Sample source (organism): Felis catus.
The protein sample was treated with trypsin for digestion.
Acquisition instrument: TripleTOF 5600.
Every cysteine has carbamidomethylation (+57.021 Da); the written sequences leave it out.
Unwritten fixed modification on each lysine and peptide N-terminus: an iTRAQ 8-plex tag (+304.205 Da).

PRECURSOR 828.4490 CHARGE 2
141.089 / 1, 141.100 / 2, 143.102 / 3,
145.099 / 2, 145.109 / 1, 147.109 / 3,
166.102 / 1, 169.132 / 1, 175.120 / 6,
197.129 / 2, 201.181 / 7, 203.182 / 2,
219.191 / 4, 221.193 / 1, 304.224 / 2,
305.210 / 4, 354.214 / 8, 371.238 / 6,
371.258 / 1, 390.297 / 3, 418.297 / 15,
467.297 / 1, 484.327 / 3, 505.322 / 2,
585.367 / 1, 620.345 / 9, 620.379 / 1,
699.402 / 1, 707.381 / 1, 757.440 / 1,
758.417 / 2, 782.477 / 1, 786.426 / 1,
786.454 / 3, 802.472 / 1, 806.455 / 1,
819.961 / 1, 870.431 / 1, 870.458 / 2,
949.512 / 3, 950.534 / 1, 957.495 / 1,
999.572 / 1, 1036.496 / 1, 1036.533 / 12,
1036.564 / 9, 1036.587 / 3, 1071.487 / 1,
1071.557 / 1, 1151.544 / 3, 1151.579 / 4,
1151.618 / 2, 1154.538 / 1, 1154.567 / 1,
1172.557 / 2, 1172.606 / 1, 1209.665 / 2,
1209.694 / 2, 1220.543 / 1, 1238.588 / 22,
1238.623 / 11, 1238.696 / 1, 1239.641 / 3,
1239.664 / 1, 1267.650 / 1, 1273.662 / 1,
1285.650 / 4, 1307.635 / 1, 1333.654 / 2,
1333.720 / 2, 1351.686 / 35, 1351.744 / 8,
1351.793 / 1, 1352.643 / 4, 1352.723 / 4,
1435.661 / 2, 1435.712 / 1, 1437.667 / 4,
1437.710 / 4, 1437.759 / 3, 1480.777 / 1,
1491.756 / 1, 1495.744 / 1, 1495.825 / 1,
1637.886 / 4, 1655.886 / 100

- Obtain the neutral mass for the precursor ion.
  The calculation (m/z − 1.00728) × 2 returns 1654.883 Da.

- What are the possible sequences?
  {"LSDSYSNTLPVR": "99%"}

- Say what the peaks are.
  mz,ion
175.12,y1
305.21,tag ion
354.21,y3-NH3
371.24,y3
390.30,a1
418.30,b1
467.30,y4-NH3
484.33,y4
505.32,b2
585.37,y5
620.35,b3
699.40,y6
707.38,b4
786.45,y7
870.46,b5
949.51,y8
957.50,b6
1036.53,y9
1151.58,y10
1154.57,b8-H2O
1172.56,b8
1238.59,y11
1267.65,b9-H2O
1285.65,b9
1655.89,prec